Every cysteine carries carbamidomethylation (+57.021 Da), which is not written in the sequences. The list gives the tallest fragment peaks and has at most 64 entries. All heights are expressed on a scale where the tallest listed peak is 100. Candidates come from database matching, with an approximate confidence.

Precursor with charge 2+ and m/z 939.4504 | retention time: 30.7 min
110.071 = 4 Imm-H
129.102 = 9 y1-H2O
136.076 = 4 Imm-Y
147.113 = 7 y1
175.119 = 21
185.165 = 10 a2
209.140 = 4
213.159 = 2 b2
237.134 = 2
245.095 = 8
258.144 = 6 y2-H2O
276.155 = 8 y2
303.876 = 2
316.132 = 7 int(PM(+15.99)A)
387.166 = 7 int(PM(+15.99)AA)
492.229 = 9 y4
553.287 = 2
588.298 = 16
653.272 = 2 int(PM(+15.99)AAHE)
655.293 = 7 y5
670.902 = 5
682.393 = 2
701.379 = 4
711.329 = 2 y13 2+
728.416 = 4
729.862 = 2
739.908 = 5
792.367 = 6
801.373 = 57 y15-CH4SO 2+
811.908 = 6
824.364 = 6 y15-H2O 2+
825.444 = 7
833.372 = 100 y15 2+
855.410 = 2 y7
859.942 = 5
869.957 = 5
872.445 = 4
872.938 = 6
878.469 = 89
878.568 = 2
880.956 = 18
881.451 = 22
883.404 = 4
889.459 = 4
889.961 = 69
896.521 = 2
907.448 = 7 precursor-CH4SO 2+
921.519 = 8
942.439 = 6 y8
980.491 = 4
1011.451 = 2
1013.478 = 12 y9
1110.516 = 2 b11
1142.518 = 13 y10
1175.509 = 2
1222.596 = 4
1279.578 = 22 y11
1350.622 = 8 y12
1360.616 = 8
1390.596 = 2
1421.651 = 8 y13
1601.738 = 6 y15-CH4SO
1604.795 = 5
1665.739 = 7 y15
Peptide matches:
* LVPM(+15.99)AAHEASSLYSEEK, probability 99%
PTMs: oxidation on M4; Theoretical neutral mass: 1876.8877 Da; Mass error: -0.8 ppm; Matched intensity: 48%; Bonds covered: 13 of 16; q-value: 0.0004; Protein: Tyrosine-protein phosphatase non-receptor type 23 (PTPN23, Q9H3S7); Location: 360-376; Organism: Homo sapiens

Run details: The material is from Homo sapiens. Experimental condition: material: right atrium biopsy; clinical group: mitral valve regurgitation; fraction: 12. Digest: trypsin. The fragmentation method was HCD, and the measurements were made on Q Exactive.